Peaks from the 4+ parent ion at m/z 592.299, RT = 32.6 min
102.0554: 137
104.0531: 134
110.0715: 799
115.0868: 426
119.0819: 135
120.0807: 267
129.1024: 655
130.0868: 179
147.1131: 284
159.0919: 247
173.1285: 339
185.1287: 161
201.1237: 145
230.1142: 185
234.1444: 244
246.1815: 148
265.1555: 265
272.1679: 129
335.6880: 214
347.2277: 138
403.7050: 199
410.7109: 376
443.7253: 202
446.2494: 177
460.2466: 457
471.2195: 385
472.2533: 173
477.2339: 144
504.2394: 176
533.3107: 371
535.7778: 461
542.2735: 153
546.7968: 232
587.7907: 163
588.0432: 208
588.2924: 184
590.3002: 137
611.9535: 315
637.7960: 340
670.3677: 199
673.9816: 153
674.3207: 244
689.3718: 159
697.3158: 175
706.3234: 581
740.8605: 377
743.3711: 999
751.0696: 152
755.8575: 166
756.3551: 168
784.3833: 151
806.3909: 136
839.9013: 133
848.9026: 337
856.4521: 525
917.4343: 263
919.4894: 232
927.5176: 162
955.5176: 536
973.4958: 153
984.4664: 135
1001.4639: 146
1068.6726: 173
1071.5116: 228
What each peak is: 147.11 [y(1) +K], 234.14 [y(2) +S], 347.23 [y(3) +L], 533.31 [y(4) +W], 670.37 [y(5) +H], 335.69 [y(5)^2], 443.73 [y(7)^2 +SE], 1001.46 [y(8) +D], 637.80 [y(10)^2 +SW], 706.32 [y(11)^2 +H], 471.22 [y(11)^3], 755.86 [y(12)^2 +V], 504.24 [y(12)^3], 472.25 [b(4)], 743.37 [b(7) +VGD], 856.45 [b(8) +I], 955.52 [b(9) +V], 546.80 [b(10)^2 +H], 590.30 [b(11)^2 +S], 740.86 [b(13)^2 +WD], 784.38 [b(14)^2 +S], 848.90 [b(15)^2 +E], 917.43 [b(16)^2 +H], 611.95 [b(16)^3], 673.98 [b(17)^3 +W], 129.10 [y(1)-H2O], 130.09 [y(1)-NH3], 697.32 [y(11)-H2O^2], 839.90 [b(15)-H2O^2], 587.79 [parent-H2O^4], 588.04 [parent-NH3^4], 173.13 [internal LS-CO], 201.12 [internal LS], 102.06 [E immonium], 110.07 [H immonium], 159.09 [W immonium], 588.29 [parent-NH3^4 13C], 674.32 [b(17)^3 13C], 756.36 [y(12)^2 13C]
Hits:
1) LRDSVGDIVHSWDSEHWLSK (tentative)
2) LRDSVGDIVHSWDSEHWISK (tentative)
I/L variants: identical fragment masses.

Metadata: The study's record names Nitratidesulfovibrio vulgaris str. Hildenborough and Methanococcus maripaludis S2. Experimental condition: treatment: monoculture; material: whole cells; medium: CCMA medium, anaerobic, 37 °C; time: stationary phase. The digest was prepared with trypsin. Setup: Orbitrap Exploris 480, HCD.